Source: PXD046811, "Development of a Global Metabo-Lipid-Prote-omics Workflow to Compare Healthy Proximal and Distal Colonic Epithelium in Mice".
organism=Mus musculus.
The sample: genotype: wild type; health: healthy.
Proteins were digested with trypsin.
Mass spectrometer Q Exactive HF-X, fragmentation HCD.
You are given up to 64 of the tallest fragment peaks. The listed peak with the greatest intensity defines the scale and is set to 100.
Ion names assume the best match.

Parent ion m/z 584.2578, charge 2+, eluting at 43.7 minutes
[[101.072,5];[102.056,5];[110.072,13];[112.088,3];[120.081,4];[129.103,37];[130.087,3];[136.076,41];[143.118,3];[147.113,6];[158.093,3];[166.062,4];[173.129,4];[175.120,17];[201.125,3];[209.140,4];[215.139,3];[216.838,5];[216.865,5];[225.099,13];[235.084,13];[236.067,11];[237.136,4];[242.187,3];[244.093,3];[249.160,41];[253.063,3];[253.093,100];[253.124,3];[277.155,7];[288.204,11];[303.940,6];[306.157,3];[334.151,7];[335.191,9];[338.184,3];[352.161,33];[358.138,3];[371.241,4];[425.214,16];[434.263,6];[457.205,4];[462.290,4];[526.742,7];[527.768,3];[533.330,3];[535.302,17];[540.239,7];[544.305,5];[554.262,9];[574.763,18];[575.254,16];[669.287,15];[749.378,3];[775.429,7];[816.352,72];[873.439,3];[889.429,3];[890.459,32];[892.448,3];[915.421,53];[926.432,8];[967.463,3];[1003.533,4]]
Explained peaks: 102.056 imm E, 110.072 imm H, 112.088 imm R-NH3, 120.081 imm F, 136.076 imm Y, 158.093 y1-NH3, 175.120 y1, 209.140 HV-CO internal, 225.099 a2, 235.084 b2-H2O, 237.136 HV internal, 253.093 b2, 334.151 b3-H2O, 338.184 y2, 352.161 b3, 425.214 y3, 526.742 y8++, 540.239 y4, 575.254 precursor-H2O++, 669.287 y5, 816.352 y6, 915.421 y7
Interpretation: DHVFEDSYR
Reliability: 99%
Modifications: none | Molecular formula: C51H70N14O18 | Calculated monoisotopic mass: 1166.4993 Da | Intensity explained: 58% | Cleavages seen: 8 of 8 | Taxon: Mus musculus | Measured neutral mass: 1166.501 Da | Order taken from the database: none